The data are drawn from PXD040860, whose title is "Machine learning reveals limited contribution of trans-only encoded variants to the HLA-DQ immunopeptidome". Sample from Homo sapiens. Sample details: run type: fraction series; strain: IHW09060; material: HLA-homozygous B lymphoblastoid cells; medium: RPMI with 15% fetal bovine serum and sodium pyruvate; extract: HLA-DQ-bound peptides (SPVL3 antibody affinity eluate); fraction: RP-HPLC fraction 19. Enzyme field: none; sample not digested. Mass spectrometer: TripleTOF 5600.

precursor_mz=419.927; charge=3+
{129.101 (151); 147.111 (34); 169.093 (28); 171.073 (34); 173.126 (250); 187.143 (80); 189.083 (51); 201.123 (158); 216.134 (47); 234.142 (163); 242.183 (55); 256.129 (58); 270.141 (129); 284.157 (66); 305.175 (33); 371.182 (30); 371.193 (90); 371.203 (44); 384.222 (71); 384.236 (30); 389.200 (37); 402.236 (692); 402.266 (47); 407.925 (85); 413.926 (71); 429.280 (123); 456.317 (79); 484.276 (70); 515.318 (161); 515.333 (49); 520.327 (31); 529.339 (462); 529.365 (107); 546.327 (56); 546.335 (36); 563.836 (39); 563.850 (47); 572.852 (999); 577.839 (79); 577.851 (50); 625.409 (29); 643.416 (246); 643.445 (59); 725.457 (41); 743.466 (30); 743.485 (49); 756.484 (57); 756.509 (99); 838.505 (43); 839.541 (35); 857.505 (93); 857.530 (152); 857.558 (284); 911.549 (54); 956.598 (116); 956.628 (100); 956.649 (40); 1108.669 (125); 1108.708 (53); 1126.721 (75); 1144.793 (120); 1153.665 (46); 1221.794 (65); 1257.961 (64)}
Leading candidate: LSTVTIKIPASK [99%]
PTMs: none
Intensity explained: 69%
Bonds covered: 11 of 11
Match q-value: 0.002
Protein match: Complement C3 (C3, Q2UVX4)
Residues: 83-94
Organism: Bos taurus
Observed mass: 1256.759 Da
Peak labels:
147.111,y1
234.142,y2
305.175,y3
402.236,y4
515.318,y5
643.416,y6
756.509,y7
857.558,y8
429.280,y8(2+)
956.628,y9
529.339,y10(2+)
572.852,y11(2+)
201.123,b2
743.466,b7
129.101,y1-18
216.134,y2-18
384.222,y4-18
625.409,y6-18
520.327,y10-18(2+)
1126.721,y11-18
563.850,y11-18(2+)
284.157,b3-18
484.276,b5-18
725.457,b7-18
839.541,b8-17
173.126,a2
413.926,parent-18(3+)
242.183,int. IK
256.129,int. PAS
389.200,int. STVT
456.317,int. TIKI